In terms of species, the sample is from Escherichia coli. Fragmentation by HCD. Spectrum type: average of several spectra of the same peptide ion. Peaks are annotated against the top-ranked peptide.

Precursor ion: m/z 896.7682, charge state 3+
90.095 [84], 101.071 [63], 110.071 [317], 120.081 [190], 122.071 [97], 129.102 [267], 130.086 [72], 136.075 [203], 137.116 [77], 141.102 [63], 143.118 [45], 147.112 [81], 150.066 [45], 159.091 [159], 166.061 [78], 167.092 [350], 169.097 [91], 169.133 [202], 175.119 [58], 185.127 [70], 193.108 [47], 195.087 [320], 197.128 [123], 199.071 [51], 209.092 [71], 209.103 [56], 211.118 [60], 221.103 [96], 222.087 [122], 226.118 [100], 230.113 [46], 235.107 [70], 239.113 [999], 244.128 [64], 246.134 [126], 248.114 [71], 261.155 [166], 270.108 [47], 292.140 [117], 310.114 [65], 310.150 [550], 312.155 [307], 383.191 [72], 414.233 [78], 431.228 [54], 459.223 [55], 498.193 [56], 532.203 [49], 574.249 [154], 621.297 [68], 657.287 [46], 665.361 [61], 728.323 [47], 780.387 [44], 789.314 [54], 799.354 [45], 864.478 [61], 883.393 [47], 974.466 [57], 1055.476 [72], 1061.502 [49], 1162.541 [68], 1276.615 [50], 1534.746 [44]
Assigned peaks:
  110.071 Imm-H
  120.081 Imm-F
  129.102 y(1)-H2O
  130.086 y(1)-NH3
  136.075 Imm-Y
  141.102 int AP-CO
  147.112 y(1)
  169.097 int AP
  169.133 int PV-CO
  197.128 int PV
  209.103 int HA
  211.118 a(2)
  221.103 b(2)-H2O
  239.113 b(2)
  244.128 y(2)-NH3
  261.155 y(2)
  292.140 b(3)-H2O
  310.114 int H(+57.02)D
  310.150 b(3)
  312.155 int PVD
  383.191 int APVD
  459.223 int PVDF
  498.193 int TSH(+57.02)D
  574.249 int PVDFD
  621.297 b(6)
  665.361 y(6)
  780.387 y(7)
  883.393 b(8)
  974.466 y(8)
  1055.476 b(10)
  1061.502 y(9)
  1162.541 y(10)
  1534.746 y(14)
Candidate peptides:
* THAPVDFDTAVASTITSH(+57.02)DAGYINK (firm)
Modified residues: carbamidomethylation on H18
Backbone bonds with an ion: 13 of 24
Order not fixed by the main ion series: T1-H2, P4-D6, F7-D8, T9-A10, A12-I15, A20-I23